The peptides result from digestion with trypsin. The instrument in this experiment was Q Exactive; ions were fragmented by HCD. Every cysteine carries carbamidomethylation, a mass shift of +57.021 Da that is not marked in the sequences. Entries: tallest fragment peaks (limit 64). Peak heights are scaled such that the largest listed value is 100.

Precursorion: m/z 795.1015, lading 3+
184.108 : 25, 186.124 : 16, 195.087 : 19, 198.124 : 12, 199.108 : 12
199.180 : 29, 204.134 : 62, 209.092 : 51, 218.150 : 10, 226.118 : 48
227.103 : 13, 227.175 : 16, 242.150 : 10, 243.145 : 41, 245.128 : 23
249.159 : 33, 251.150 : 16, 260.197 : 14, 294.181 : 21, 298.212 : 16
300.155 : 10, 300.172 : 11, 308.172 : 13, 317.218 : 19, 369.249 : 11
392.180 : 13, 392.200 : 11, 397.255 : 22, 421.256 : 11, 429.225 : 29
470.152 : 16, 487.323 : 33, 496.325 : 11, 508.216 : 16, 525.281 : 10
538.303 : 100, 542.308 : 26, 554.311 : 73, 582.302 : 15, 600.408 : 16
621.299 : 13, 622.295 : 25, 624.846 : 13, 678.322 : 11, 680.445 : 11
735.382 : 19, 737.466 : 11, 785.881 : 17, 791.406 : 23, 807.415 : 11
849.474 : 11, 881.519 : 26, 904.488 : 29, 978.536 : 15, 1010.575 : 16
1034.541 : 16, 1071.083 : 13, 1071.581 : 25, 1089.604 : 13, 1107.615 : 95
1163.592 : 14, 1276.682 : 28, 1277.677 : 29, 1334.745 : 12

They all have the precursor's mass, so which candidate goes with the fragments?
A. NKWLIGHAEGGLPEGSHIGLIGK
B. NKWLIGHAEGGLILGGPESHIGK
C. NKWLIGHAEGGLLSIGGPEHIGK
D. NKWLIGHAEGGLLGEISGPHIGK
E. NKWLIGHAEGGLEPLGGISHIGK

A = NKWLIGHAEGGLPEGSHIGLIGK.

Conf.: confident, 99%
What each peak is: y2-H2O at 186.12, int(GH) at 195.09, int(PE-CO) at 199.11, int(LI-CO) at 199.18, y2 at 204.13, int(PE-H2O) at 209.09, b2-NH3 at 226.12, int(PE) at 227.10, int(LI) at 227.18, b2 at 243.15, int(HI) at 251.15, int(WL) at 300.17, int(IGH) at 308.17, y3 at 317.22, int(LIGH) at 421.26, b3 at 429.23, y5 at 487.32, int(PEGSH) at 508.22, b9(2+) at 525.28, b4 at 542.31, y11(2+) at 554.31, b11(2+) at 582.30, y6 at 600.41, int(PEGSHI) at 621.30, y7 at 737.47, b7 at 849.47, y9 at 881.52, y21(2+) at 1071.08, y21(2+) iso1 at 1071.58, y11-H2O at 1089.60, y11 at 1107.62, b11 at 1163.59, b12 at 1276.68, b12 iso1 at 1277.68, y14 at 1334.75